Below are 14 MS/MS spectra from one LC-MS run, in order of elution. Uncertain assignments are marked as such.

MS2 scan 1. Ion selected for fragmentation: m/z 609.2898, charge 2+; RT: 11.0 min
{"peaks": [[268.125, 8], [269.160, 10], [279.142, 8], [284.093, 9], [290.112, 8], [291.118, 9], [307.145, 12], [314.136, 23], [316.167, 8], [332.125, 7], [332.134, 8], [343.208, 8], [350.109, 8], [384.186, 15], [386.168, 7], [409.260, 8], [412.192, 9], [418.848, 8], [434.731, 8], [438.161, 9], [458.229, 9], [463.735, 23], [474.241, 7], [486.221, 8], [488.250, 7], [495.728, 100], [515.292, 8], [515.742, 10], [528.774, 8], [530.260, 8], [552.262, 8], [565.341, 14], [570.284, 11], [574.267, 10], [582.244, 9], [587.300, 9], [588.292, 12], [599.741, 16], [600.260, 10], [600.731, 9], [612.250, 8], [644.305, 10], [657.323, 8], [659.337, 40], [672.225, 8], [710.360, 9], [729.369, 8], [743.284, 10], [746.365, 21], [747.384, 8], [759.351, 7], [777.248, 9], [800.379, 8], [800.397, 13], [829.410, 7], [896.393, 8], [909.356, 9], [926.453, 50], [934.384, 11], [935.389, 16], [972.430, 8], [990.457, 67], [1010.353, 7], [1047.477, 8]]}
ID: NIPM(ox)SAGPSEAK
How sure: probable
Could also be: -
Modified residues: oxidation on M4
Share of listed intensity explained: 40%
Cleavages seen: 4 of 11
Source protein: Phosphatidylinositol 3,4,5-trisphosphate 5-phosphatase 1 (Inpp5d, Q9ES52)
Fragment matches:
| m/z | ion |
|---|---|
| 314.14 | int PSE |
| 332.13 | int PM(ox)S |
| 495.73 | y10++ |
| 570.28 | y6-H2O |
| 588.29 | y6 |
| 659.34 | y7 |
| 746.37 | y8 |
| 926.45 | y10-CH4SO |
| 972.43 | y10-H2O |
| 990.46 | y10 |

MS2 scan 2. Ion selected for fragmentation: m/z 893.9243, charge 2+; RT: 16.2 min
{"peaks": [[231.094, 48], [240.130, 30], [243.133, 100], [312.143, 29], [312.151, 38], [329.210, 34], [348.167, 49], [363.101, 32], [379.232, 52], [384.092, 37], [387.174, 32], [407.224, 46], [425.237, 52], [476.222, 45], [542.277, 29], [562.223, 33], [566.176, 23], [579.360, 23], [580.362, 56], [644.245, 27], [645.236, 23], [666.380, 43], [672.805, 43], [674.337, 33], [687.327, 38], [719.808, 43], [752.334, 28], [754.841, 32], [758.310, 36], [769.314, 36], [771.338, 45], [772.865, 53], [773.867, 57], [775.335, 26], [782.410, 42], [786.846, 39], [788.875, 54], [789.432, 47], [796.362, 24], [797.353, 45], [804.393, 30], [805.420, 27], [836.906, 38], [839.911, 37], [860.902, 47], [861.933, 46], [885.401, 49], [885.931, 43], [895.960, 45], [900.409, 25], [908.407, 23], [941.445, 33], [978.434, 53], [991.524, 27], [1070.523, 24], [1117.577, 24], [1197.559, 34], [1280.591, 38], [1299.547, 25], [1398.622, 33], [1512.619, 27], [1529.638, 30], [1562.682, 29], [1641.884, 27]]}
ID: EISIM(ox)QQC(cam)DSPHVVK
How sure: probable
Could also be: -
Modified residues: oxidation on M5 and carbamidomethylation on C8
Share of listed intensity explained: 17%
Cleavages seen: 6 of 14
Source protein: Serine/threonine-protein kinase 4 (Stk4, Q9JI11)
Fragment matches:
| m/z | ion |
|---|---|
| 243.13 | b2 |
| 312.15 | b3-H2O |
| 425.24 | b4-H2O |
| 579.36 | y5 |
| 672.81 | y11++ |
| 771.34 | b13++ |
| 772.87 | y13++ |
| 941.45 | y8 |
| 1197.56 | y10 |

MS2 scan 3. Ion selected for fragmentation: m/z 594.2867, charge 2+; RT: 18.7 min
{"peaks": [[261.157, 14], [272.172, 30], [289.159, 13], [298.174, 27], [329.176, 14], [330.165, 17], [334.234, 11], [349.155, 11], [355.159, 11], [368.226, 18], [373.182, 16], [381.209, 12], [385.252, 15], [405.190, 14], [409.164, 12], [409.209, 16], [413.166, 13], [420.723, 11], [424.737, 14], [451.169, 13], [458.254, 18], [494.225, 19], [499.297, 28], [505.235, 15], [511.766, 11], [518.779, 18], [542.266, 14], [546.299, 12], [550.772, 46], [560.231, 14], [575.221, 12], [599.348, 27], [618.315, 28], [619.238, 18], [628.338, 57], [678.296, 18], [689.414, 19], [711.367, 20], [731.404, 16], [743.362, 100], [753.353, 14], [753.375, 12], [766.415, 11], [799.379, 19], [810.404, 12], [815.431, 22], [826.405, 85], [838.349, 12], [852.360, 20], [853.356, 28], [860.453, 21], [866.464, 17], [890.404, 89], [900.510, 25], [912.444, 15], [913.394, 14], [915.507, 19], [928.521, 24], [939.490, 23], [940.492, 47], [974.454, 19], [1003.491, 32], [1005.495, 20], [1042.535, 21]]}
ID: SPLM(ox)DENLPR
How sure: confident
Could also be: -
Modified residues: oxidation on M4
Share of listed intensity explained: 41%
Cleavages seen: 8 of 9
Source protein: Bone marrow proteoglycan (Prg2, Q61878)
Fragment matches:
| m/z | ion |
|---|---|
| 272.17 | y2 |
| 298.17 | b3 |
| 368.23 | y3-NH3 |
| 381.21 | b4-CH4SO |
| 385.25 | y3 |
| 499.30 | y4 |
| 542.27 | y9-NH3++ |
| 550.77 | y9++ |
| 560.23 | b5 |
| 628.34 | y5 |
| 743.36 | y6 |
| 826.41 | y7-CH4SO |
| 890.40 | y7 |
| 939.49 | y8-CH4SO |
| 1003.49 | y8 |

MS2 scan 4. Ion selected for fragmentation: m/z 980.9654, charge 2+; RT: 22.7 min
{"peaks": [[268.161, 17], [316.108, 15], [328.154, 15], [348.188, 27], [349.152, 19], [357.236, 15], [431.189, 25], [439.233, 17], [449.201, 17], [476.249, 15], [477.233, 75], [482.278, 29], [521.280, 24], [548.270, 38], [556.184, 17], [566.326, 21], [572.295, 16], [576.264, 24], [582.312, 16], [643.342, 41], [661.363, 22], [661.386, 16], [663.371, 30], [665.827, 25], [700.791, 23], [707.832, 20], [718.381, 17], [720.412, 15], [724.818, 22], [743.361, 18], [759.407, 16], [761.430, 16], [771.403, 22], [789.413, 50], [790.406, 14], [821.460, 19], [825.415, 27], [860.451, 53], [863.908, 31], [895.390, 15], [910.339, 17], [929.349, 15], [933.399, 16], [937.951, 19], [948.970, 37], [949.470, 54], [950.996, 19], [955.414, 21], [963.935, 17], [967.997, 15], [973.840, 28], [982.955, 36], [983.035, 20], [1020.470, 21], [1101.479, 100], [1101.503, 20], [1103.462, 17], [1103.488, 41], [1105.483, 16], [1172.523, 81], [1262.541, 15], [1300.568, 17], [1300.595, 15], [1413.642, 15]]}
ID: TVFEALQAPAC(cam)HENM(ox)VK
How sure: probable
Could also be: -
Modified residues: carbamidomethylation on C11 and oxidation on M15
Share of listed intensity explained: 40%
Cleavages seen: 7 of 16
Source protein: AP-2 complex subunit alpha-1 (Ap2a1, P17426)
Fragment matches:
| m/z | ion |
|---|---|
| 348.19 | b3 |
| 477.23 | b4 |
| 548.27 | b5 |
| 643.34 | b6-H2O |
| 661.36 | b6 |
| 771.40 | b7-H2O |
| 789.41 | b7 |
| 860.45 | b8 |
| 933.40 | y7 |
| 948.97 | prec-CH4SO++ |
| 949.47 | prec-CH4SO++ isotope |
| 1101.48 | y9 |
| 1172.52 | y10 |
| 1300.57 | y11 |
| 1413.64 | y12 |

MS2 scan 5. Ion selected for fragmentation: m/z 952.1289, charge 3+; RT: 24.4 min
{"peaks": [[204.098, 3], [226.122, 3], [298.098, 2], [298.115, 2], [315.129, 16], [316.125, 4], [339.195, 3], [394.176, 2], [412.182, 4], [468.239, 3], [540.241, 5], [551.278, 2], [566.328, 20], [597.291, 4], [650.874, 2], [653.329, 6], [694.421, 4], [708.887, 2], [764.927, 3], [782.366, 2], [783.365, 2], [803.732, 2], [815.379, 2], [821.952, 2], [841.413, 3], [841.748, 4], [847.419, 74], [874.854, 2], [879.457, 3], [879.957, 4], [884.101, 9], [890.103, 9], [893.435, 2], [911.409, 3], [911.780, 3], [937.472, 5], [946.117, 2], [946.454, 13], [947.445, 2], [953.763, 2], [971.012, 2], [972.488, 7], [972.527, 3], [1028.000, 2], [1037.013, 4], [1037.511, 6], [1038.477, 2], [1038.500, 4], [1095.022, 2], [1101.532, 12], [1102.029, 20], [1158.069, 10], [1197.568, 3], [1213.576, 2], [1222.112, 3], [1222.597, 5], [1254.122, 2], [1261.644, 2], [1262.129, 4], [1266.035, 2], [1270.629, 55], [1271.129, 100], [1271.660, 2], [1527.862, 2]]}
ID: DAQPQLEEADDDLDSKLNYKPPPQK
How sure: probable
Could also be: -
Modified residues: none
Share of listed intensity explained: 81%
Cleavages seen: 12 of 24
Source protein: Rho GDP-dissociation inhibitor 2 (Arhgdib, Q61599)
Fragment matches:
| m/z | ion |
|---|---|
| 298.10 | b3-NH3 |
| 315.13 | b3 |
| 394.18 | b4-H2O |
| 412.18 | b4 |
| 540.24 | b5 |
| 566.33 | y5 |
| 597.29 | int PQLEE |
| 653.33 | b6 |
| 694.42 | y6 |
| 782.37 | b7 |
| 821.95 | y14++ |
| 847.42 | y22+++ |
| 879.46 | y15++ |
| 879.96 | y15++ isotope |
| 890.10 | y23+++ |
| 911.41 | b8 |
| 946.12 | prec-H2O+++ |
| 946.45 | prec-NH3+++ |
| 972.49 | y17++ |
| 1028.00 | y18-H2O++ |
| 1037.01 | y18++ |
| 1037.51 | y18++ isotope |
| 1101.53 | y19++ |
| 1102.03 | y19++ isotope |
| 1158.07 | y20++ |
| 1213.58 | y21-NH3++ |
| 1222.11 | y21++ |
| 1262.13 | y22-NH3++ |
| 1270.63 | y22++ |
| 1271.13 | y22++ isotope |
| 1527.86 | y13 |

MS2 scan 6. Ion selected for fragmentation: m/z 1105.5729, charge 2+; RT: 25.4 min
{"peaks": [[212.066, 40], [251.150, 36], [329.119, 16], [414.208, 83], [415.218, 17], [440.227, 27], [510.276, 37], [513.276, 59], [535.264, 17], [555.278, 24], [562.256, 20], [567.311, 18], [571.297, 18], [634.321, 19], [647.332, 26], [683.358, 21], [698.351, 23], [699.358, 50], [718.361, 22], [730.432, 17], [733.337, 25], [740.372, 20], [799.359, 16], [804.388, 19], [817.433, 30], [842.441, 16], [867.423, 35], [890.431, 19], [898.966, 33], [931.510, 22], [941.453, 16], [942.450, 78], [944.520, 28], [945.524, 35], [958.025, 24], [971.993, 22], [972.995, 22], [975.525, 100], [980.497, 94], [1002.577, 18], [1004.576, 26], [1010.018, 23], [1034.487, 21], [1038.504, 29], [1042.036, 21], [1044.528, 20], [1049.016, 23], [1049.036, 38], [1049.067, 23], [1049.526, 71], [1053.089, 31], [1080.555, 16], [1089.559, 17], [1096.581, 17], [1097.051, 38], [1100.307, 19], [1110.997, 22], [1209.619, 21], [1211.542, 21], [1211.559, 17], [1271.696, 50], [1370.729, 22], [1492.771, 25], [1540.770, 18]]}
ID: IHYVGQNEPELLVAHAYTR
How sure: confident
Could also be: -
Modified residues: none
Share of listed intensity explained: 35%
Cleavages seen: 11 of 18
Source protein: Heme oxygenase 2 (Hmox2, O70252)
Fragment matches:
| m/z | ion |
|---|---|
| 251.15 | b2 |
| 414.21 | b3 |
| 510.28 | y4 |
| 513.28 | b4 |
| 647.33 | y5 |
| 698.35 | b6 |
| 718.36 | y6 |
| 817.43 | y7 |
| 842.44 | b15-NH3++ |
| 898.97 | y16++ |
| 941.45 | b8 |
| 971.99 | y17-NH3++ |
| 980.50 | y17++ |
| 1010.02 | b18-NH3++ |
| 1038.50 | b9 |
| 1049.04 | y18++ |
| 1096.58 | prec-H2O++ |
| 1097.05 | prec-NH3++ |
| 1492.77 | b13 |

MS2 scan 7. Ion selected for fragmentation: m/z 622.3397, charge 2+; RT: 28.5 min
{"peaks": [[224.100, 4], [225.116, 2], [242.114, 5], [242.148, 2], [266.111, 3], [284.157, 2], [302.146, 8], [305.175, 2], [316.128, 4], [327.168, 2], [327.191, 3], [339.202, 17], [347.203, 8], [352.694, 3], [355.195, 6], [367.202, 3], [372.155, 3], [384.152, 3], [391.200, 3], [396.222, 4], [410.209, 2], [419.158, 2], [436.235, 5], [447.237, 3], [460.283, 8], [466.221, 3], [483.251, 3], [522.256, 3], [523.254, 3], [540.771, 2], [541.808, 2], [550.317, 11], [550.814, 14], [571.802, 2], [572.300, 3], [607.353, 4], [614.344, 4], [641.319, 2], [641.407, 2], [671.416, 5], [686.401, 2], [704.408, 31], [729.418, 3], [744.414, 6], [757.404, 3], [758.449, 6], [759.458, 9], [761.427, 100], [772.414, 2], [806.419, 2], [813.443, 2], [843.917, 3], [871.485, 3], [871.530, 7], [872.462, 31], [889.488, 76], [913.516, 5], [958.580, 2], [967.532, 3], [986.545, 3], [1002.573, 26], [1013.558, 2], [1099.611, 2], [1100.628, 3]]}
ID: GSPLQGPFLTAR
How sure: confident
Could also be: -
Modified residues: none
Share of listed intensity explained: 75%
Cleavages seen: 8 of 11
Source protein: Matrix metalloproteinase-9 (Mmp9, P41245)
Fragment matches:
| m/z | ion |
|---|---|
| 224.10 | b3-H2O |
| 242.11 | b3 |
| 242.15 | int LQ |
| 339.20 | int PLQ |
| 347.20 | y3 |
| 355.20 | b4 |
| 396.22 | int PLQG |
| 436.24 | y8-H2O++ |
| 460.28 | y4 |
| 466.22 | b5-NH3 |
| 483.25 | b5 |
| 523.25 | b6-NH3 |
| 541.81 | y10-NH3++ |
| 550.32 | y10++ |
| 550.81 | y10++ isotope |
| 607.35 | y5 |
| 686.40 | y6-H2O |
| 704.41 | y6 |
| 744.41 | y7-NH3 |
| 761.43 | y7 |
| 871.49 | y8-H2O |
| 872.46 | y8-NH3 |
| 889.49 | y8 |
| 1002.57 | y9 |
| 1099.61 | y10 |

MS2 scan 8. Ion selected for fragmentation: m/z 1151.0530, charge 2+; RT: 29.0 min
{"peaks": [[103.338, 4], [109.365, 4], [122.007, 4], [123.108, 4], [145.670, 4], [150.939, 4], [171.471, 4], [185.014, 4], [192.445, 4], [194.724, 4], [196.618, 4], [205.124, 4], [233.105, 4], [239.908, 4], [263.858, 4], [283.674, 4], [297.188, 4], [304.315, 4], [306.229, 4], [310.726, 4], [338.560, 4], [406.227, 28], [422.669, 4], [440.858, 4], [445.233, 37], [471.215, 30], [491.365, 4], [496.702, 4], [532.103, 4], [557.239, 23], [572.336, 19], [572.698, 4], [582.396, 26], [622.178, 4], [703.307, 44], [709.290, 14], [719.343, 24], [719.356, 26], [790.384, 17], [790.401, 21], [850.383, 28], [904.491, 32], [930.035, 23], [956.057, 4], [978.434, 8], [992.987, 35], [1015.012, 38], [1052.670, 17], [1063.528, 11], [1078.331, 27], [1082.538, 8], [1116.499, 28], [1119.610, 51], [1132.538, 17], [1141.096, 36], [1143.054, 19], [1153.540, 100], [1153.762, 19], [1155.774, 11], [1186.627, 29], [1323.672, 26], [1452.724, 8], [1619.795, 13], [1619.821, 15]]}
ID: FTC(cam)EQALQHPWIAGDTALDK
How sure: probable
Could also be: -
Modified residues: carbamidomethylation on C3
Share of listed intensity explained: 14%
Cleavages seen: 5 of 19
Source protein: Calcium/calmodulin-dependent protein kinase type 1 (Camk1, Q91YS8)
Fragment matches:
| m/z | ion |
|---|---|
| 719.36 | y7 |
| 790.40 | y8 |
| 850.38 | b7 |
| 978.43 | b8 |
| 1186.63 | y11 |
| 1323.67 | y12 |

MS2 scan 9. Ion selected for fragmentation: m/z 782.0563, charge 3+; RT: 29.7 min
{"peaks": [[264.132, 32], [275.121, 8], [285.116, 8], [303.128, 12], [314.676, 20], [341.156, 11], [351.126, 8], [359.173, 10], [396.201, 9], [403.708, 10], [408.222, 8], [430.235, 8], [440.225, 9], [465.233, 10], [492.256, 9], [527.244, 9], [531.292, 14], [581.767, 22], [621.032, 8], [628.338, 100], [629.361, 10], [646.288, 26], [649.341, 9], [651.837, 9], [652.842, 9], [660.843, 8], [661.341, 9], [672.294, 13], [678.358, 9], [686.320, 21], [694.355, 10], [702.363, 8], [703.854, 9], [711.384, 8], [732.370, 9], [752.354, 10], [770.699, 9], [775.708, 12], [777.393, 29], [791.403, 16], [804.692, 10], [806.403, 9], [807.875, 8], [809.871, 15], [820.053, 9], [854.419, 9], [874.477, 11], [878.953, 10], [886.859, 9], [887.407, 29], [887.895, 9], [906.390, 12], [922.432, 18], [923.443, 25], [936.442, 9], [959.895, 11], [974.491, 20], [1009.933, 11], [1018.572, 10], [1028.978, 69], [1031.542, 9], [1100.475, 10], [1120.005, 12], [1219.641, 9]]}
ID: M(ox)KPYLC(cam)YQLEQFNGQAPLK
How sure: possible
Could also be: -
Fragment matches:
| m/z | ion |
|---|---|
| 649.34 | b5 |
| 678.36 | y12-NH3++ |
| 874.48 | y8 |
| 1100.48 | b8 |

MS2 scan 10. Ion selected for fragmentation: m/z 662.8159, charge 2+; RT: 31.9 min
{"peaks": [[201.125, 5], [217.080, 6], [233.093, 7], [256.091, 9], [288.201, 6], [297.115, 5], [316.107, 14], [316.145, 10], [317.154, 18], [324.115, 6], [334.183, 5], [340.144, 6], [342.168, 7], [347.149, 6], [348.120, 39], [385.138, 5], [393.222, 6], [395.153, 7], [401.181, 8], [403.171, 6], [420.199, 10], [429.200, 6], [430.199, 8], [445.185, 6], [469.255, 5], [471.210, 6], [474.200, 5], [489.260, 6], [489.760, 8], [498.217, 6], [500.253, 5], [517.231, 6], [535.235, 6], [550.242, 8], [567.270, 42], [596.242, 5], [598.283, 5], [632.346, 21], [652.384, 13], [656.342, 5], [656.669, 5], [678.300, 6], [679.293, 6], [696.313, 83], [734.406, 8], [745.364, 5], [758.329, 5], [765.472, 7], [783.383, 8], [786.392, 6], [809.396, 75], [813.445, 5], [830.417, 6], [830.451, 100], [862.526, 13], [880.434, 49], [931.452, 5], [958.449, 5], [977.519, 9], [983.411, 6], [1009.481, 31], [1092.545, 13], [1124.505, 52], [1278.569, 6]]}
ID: SLDEAIEFMNR
How sure: confident
Could also be: -
Modified residues: none
Share of listed intensity explained: 46%
Cleavages seen: 7 of 10
Source protein: Aldehyde dehydrogenase family 3 member B1 (Aldh3b1, Q80VQ0)
Fragment matches:
| m/z | ion |
|---|---|
| 201.13 | b2 |
| 316.15 | b3 |
| 340.14 | y5-NH3++ |
| 403.17 | y3-NH3 |
| 420.20 | y3 |
| 429.20 | int LDEA |
| 445.19 | b4 |
| 498.22 | b5-H2O |
| 550.24 | y4-NH3 |
| 567.27 | y4 |
| 678.30 | y5-H2O |
| 679.29 | y5-NH3 |
| 696.31 | y5 |
| 809.40 | y6 |
| 880.43 | y7 |
| 1009.48 | y8 |
| 1124.51 | y9 |

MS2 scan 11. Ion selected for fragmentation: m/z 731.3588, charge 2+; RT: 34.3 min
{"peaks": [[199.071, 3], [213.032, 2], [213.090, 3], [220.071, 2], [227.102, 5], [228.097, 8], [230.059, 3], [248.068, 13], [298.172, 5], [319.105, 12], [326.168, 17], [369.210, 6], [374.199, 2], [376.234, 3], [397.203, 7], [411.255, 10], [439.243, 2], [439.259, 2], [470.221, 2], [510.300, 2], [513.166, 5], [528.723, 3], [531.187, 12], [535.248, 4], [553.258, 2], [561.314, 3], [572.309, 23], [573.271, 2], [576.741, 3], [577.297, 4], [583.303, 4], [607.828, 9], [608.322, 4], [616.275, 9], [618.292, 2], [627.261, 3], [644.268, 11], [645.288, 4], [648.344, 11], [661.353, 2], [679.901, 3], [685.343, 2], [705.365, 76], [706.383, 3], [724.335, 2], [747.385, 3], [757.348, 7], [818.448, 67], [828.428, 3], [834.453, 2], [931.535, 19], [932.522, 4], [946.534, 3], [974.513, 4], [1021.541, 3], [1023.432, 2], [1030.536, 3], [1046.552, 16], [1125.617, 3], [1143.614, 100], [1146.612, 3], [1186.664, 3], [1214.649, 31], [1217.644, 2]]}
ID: SC(cam)APDIIGSWSLR
How sure: confident
Could also be: -
Modified residues: carbamidomethylation on C2
Share of listed intensity explained: 76%
Cleavages seen: 8 of 12
Source protein: Hemogen (Hemgn, Q9ERZ0)
Fragment matches:
| m/z | ion |
|---|---|
| 230.06 | b2-H2O |
| 248.07 | b2 |
| 319.11 | b3 |
| 326.17 | int PDI |
| 397.20 | int APDI |
| 531.19 | b5 |
| 561.31 | y4 |
| 572.31 | y10++ |
| 583.30 | int PDIIGS |
| 607.83 | y11++ |
| 616.28 | a6 |
| 644.27 | b6 |
| 648.34 | y5 |
| 705.37 | y6 |
| 757.35 | b7 |
| 818.45 | y7 |
| 931.54 | y8 |
| 1046.55 | y9 |
| 1143.61 | y10 |
| 1214.65 | y11 |

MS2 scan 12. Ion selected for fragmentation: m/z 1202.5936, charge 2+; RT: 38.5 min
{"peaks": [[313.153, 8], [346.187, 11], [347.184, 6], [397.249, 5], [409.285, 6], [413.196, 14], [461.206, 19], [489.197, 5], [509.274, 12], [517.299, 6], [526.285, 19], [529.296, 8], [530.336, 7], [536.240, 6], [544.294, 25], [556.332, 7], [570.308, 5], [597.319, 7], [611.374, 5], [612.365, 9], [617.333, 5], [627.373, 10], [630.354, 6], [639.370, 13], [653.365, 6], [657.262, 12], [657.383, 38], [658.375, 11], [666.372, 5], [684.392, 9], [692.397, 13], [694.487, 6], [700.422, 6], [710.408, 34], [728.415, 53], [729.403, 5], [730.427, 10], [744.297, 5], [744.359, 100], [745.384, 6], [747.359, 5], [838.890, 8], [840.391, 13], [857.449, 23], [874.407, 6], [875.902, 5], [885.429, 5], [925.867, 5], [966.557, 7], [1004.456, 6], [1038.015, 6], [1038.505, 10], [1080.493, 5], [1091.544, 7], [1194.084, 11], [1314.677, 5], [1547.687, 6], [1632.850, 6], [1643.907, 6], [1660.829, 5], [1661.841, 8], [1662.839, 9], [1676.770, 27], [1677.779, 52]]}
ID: ETVTLLAPNC(cam)DVSFIPSVDGGGR
How sure: probable
Could also be: -
Modified residues: carbamidomethylation on C10
Share of listed intensity explained: 61%
Cleavages seen: 9 of 22
Source protein: Hexokinase-3 (Hk3, Q3TRM8)
Fragment matches:
| m/z | ion |
|---|---|
| 346.19 | y4 |
| 461.21 | y5 |
| 526.29 | b5-H2O |
| 544.29 | b5 |
| 639.37 | b6-H2O |
| 657.38 | b6 |
| 700.42 | a7 |
| 710.41 | b7-H2O |
| 728.42 | b7 |
| 744.36 | y8 |
| 838.89 | y16++ |
| 857.45 | y9 |
| 874.41 | y17++ |
| 1038.02 | y20++ |
| 1091.54 | y11 |
| 1194.08 | prec-NH3++ |
| 1660.83 | b15 |
| 1661.84 | b15 isotope |
| 1662.84 | b15 2nd isotope |
| 1676.77 | y16 |
| 1677.78 | y16 isotope |

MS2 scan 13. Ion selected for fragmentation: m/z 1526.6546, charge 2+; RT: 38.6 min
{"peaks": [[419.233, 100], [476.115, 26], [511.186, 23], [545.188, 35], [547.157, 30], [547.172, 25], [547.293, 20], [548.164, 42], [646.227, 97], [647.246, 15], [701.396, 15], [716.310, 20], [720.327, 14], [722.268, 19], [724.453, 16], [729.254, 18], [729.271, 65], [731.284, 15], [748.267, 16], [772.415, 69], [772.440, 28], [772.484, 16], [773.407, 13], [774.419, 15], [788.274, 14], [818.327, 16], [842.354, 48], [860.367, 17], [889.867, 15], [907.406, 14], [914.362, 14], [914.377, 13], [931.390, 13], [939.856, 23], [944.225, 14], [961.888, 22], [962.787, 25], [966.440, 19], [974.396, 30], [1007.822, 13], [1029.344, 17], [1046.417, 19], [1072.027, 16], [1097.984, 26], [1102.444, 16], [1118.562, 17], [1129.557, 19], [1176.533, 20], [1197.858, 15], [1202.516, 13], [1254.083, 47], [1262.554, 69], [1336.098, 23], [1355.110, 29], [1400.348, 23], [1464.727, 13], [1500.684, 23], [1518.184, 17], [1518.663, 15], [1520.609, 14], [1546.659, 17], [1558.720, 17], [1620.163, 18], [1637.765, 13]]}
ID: (pyro)-QC(cam)M(ox)GAVTLNPAADSFDISC(cam)NEPGAQPFR
How sure: probable
Could also be: -
Modified residues: cyclisation to pyroglutamate on the N-terminus, carbamidomethylation on C2, oxidation on M3 and carbamidomethylation on C19
Share of listed intensity explained: 37%
Cleavages seen: 10 of 27
Source protein: Cathelicidin antimicrobial peptide (Camp, P51437)
Fragment matches:
| m/z | ion |
|---|---|
| 419.23 | y3 |
| 476.12 | b4 |
| 547.16 | b5 |
| 547.29 | y4 |
| 646.23 | b6 |
| 729.27 | b7-H2O |
| 772.42 | y7 |
| 842.35 | b8-H2O |
| 860.37 | b8 |
| 974.40 | b9 |
| 1262.55 | y11 |
| 1637.77 | y14 |

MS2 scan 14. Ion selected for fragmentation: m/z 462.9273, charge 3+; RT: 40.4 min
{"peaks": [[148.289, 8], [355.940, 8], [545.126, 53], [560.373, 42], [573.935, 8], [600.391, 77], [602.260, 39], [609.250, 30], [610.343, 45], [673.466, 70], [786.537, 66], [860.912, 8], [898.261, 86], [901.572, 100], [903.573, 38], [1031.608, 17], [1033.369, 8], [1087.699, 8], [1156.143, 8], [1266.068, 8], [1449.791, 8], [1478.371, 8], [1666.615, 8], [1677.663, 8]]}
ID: DGAIEDIITALKK
How sure: probable
Could also be: -
Modified residues: none
Share of listed intensity explained: 36%
Cleavages seen: 4 of 12
Source protein: Formin-like protein 2 (Fmnl2, A2APV2)
Fragment matches:
| m/z | ion |
|---|---|
| 560.37 | y5 |
| 673.47 | y6 |
| 786.54 | y7 |
| 901.57 | y8 |

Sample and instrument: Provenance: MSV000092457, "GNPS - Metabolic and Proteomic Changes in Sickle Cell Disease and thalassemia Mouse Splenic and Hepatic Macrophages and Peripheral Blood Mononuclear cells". Derived from Mus musculus. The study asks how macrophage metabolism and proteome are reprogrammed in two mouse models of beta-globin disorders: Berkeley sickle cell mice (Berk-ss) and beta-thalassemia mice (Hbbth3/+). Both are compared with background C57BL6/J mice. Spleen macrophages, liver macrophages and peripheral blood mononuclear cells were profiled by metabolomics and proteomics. Proteolytic enzyme: trypsin. MS/MS acquired on timsTOF Pro 2.